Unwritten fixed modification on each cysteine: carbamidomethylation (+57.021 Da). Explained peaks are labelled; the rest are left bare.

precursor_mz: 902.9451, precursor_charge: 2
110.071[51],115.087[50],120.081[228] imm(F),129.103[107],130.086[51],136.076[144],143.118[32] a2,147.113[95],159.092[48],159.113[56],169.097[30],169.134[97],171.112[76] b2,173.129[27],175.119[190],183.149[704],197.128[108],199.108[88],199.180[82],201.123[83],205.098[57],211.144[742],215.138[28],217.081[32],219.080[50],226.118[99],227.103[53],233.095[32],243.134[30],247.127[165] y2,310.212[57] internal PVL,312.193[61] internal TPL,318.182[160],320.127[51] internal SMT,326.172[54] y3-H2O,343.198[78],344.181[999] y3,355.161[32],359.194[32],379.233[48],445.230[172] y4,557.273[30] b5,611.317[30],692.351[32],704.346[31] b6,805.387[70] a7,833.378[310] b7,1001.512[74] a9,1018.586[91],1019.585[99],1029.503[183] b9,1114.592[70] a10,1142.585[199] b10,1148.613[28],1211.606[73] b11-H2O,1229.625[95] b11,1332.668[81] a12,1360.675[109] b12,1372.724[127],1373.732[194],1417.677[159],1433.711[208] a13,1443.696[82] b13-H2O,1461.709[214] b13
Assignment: GIDRDFEPVLSMTPLN(+0.98) 98%
Modifications: deamidation on N16
Molecular formula: C79H125N19O27S
Monoisotopic mass: 1803.8713 Da
Error: +2.4 ppm
Bond coverage: 10 of 15
Source protein: Photosystem II CP43 reaction center protein (psbC, A0A0G2QXJ5)
Protein positions: 458-473
Precursor neutral mass: 1803.876 Da

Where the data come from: The proteins underwent trypsin digestion. Data were collected on Q Exactive.